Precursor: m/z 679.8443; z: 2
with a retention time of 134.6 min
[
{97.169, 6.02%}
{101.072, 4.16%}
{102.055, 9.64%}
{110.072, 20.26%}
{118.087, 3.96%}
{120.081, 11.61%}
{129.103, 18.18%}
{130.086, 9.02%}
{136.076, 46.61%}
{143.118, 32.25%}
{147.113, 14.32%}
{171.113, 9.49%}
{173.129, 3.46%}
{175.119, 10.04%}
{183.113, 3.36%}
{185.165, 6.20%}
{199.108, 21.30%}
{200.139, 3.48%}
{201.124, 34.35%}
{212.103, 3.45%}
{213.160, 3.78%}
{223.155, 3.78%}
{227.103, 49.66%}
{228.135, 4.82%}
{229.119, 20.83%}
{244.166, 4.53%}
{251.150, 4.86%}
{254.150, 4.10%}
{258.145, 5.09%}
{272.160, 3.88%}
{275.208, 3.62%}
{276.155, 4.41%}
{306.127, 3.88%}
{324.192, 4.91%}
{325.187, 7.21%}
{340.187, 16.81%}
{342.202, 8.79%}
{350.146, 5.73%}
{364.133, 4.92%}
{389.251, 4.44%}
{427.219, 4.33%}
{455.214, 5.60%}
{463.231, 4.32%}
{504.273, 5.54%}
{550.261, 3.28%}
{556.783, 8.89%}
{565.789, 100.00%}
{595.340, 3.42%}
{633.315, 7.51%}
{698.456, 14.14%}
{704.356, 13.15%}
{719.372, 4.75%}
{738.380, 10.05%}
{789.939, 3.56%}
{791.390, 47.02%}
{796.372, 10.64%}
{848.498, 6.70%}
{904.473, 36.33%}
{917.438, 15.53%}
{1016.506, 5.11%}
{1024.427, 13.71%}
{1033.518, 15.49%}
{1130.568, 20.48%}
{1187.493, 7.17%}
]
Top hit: DLPELSAEDTIR (99%)
Molecular formula: C57H95N15O23 | Calculated monoisotopic mass: 1357.6725 Da | Share of listed intensity explained: 54% | Backbone bonds with an ion: 9 of 11 | Protein: Cell adhesion molecule Dscam1 (Dscam1, Q0E9H9) | Location: 1600-1611 | Protein's organism: Drosophila melanogaster | Observed mass: 1357.674 Da | Order not shown by the fragments: D1-L2, T10-I11
Labelled peaks:
- Imm-E, 102.055
- y1, 175.119
- internal PE-CO, 199.108
- a2, 201.124
- internal PE, 227.103
- b2, 229.119
- internal LSA-H2O, 254.150
- internal LSA, 272.160
- internal LPE, 340.187
- y3, 389.251
- a4, 427.219
- b4, 455.214
- y4, 504.273
- y10-H2O 2+, 556.783
- y10 2+, 565.789
- y5, 633.315
- y6, 704.356
- y7, 791.390
- y8, 904.473
- y9, 1033.518
- y10, 1130.568

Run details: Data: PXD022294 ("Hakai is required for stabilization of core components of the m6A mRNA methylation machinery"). The sample analysed here came from Drosophila melanogaster. Sample details: strain: S2R+; material: cells; genotype: control knockdown (lacZ dsRNA). The proteins were cleaved with trypsin. Mass spectrometer Q Exactive Plus, fragmentation HCD.